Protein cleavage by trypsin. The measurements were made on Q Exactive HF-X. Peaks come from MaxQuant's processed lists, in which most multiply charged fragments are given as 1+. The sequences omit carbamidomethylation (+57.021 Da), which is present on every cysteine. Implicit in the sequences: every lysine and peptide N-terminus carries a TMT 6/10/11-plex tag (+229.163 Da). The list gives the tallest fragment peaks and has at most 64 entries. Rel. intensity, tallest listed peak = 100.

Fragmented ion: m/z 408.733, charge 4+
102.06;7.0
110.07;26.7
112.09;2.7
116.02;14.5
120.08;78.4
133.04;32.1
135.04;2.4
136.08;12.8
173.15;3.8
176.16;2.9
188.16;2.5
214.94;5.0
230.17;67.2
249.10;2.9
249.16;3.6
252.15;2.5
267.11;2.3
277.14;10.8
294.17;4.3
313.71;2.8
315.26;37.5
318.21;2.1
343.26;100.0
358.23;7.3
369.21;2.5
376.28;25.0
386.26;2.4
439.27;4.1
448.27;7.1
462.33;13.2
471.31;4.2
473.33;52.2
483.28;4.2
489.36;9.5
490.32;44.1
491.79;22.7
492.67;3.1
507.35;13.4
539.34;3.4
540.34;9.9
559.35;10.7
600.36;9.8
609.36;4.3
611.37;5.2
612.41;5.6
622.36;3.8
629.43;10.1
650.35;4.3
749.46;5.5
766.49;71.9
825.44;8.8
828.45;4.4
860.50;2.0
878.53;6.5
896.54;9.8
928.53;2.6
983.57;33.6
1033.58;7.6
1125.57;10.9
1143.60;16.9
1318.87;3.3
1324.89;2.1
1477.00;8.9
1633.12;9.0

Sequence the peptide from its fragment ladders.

Converting the precursor at m/z 408.733 (4+) to neutral mass gives 1630.903 Da.

y series | from C-terminus | start H2O + H+ (19.018):
y1 376.28: +357.26 = K(+229.16)
y2 473.33: +97.05 = P
y3 629.43: +156.10 = R
y4 766.49: +137.06 = H
Last y ion to whole peptide (MH+): 865.42 = a stretch that the mass alone does not identify

b-ion series, N-terminus onward, starting at 1.007 (a proton):
b1 343.26: +342.25 = L/I with the terminal +229.16
b2 490.32: +147.06 = F
b3 650.35: +160.03 = C(+57.02)

Joining the ladders at b 650.35 and y 766.49: 216.08 = perhaps D + T, or E + S (order unknown)

What the steps support is LFC[216.08 Da]HRPK; they leave the rest open. Mass does not tell L from I, so L stands for either.

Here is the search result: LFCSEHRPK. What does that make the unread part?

216.08 = SE (calculated 216.075)
Total: 1630.902 Da calculated, 1630.903 Da from the precursor.

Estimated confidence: secure, 99%
Peak labels: 376.28 is y1; 473.33 is y2; 629.43 is y3; 766.49 is y4; 448.27 is y5 2+; 491.79 is y6 2+; 343.26 is b1; 490.32 is b2; 650.35 is b3; 612.41 is y3-NH3; 749.46 is y4-NH3; 439.27 is y5-H2O 2+; 1125.57 is y7-NH3; 315.26 is a1; 462.33 is a2; 622.36 is a3; 249.10 is internal EH-H2O; 267.11 is internal EH; 294.17 is internal HR; 102.06 is immonium E; 110.07 is immonium H; 112.09 is immonium R-NH3; 120.08 is immonium F; 133.04 is immonium C(cam); 230.17 is cleaved tag